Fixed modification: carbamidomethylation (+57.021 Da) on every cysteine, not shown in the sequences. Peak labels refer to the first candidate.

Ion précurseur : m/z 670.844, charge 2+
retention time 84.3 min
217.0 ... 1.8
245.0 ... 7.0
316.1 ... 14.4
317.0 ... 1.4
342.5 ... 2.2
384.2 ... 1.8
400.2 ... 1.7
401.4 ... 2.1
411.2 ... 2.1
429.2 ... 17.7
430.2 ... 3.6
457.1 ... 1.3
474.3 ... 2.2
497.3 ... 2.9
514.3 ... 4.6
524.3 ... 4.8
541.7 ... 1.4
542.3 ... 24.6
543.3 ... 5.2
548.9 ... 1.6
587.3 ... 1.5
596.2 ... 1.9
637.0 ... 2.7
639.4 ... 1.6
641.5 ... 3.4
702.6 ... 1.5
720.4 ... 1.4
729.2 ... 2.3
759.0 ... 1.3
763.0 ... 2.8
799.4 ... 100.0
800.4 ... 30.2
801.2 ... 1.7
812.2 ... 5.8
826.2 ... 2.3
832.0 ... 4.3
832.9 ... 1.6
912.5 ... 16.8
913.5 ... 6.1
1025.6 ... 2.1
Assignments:
  245.0 b2
  316.1 b3
  401.4 a4
  411.2 b4-H2O
  429.2 b4
  430.2 b4 iso1
  474.3 y4
  514.3 a5
  524.3 b5-H2O
  542.3 b5
  543.3 b5 iso1
  799.4 y7
  800.4 y7 iso1
  912.5 y8
  913.5 y8 iso1
  1025.6 y9
Likeliest peptide: DEALLPDLNNAR (99%)
PTMs: none
Calculated monoisotopic mass: 1339.6732 Da
Bond coverage: 5 of 11
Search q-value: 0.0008
Measured neutral mass: 1339.673 Da

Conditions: Biological source: Schizosaccharomyces pombe OY26. Peptides were produced with Asp-N as the protease. Fragment spectra were generated by CID and measured on LTQ Orbitrap Elite. Fragment tolerance: 0.5 m/z.